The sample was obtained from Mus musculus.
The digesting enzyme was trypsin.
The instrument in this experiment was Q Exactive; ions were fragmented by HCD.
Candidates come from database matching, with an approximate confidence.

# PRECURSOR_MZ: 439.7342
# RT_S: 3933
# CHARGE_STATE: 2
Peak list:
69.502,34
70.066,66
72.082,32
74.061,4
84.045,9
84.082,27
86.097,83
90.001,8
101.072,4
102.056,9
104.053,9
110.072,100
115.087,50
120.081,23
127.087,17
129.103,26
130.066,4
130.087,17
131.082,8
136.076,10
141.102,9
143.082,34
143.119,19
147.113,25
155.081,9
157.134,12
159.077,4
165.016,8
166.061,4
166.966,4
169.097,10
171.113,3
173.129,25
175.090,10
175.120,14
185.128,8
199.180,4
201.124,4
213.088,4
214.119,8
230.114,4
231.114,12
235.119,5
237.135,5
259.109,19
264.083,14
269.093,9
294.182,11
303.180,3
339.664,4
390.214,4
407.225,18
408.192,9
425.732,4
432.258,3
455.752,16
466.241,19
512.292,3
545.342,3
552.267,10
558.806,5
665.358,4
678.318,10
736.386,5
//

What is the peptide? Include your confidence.
  AAALEQ[Deamidated]FK (confidence 0.98)

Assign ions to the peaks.
ion	m/z
E-H2O immonium	84.045
K-NH3 immonium	84.082
L/I immonium	86.097
E immonium	102.056
a2	115.087
F immonium	120.081
y1-H2O	129.103
y1-NH3	130.087
b2	143.082
y1	147.113
b3	214.119
y2	294.182
y4	552.267
y5	665.358
y6	736.386

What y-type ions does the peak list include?
y1, y2, y4, y5 and y6.

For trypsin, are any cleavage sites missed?
Missed sites: 0.

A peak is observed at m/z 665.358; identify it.
m/z: 665.358 | Ion: y5 | Description: the last 5 residues (LEQFK), charge 1+

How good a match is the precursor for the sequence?
The theoretical m/z is 439.7345, which gives an error of -0.8 ppm.